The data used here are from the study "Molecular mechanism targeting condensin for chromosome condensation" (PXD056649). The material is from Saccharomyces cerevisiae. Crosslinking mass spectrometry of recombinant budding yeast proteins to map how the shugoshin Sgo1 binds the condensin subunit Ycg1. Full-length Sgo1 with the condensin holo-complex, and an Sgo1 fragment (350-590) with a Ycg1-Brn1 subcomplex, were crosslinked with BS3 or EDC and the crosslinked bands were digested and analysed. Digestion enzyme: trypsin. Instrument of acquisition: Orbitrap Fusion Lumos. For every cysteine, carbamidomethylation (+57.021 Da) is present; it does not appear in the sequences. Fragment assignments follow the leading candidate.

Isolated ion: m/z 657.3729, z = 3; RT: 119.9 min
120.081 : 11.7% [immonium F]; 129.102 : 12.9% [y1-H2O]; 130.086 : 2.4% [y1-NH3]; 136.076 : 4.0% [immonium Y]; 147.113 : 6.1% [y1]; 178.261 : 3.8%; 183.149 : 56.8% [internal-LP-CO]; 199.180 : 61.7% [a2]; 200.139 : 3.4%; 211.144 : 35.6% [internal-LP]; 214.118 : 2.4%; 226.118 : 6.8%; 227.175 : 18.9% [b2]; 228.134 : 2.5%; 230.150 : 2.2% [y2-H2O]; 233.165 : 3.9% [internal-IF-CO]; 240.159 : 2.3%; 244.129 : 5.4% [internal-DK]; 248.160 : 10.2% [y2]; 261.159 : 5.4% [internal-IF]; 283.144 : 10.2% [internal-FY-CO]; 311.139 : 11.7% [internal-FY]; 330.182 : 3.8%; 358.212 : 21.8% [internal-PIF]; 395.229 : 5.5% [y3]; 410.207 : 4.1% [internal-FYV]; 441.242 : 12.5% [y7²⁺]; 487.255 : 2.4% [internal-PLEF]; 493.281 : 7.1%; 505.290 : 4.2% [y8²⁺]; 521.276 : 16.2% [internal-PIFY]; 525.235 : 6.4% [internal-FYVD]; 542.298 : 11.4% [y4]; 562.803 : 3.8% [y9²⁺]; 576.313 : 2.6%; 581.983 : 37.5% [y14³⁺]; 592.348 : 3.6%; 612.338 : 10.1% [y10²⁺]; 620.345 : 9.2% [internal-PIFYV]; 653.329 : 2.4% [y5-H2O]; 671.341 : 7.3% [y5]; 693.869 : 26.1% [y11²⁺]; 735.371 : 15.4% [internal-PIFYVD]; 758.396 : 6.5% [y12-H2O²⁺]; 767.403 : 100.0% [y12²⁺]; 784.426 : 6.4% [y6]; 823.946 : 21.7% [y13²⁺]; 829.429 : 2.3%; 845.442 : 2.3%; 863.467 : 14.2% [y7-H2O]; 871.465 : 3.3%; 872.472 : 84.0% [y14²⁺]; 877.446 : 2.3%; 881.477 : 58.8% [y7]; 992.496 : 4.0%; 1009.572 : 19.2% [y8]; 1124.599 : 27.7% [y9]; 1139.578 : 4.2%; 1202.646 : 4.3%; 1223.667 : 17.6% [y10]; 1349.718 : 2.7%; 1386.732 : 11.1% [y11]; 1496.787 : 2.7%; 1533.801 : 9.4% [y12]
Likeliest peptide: LLPIFYVDKPLEFFTK
How sure: 99%
Modified residues: none; Elemental formula: C100H148N18O23; Monoisotopic mass: 1969.0965 Da; Intensity explained: 93%; Bond coverage: 14 of 15; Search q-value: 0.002; Organism: Saccharomyces cerevisiae; Stretches of unproven order: none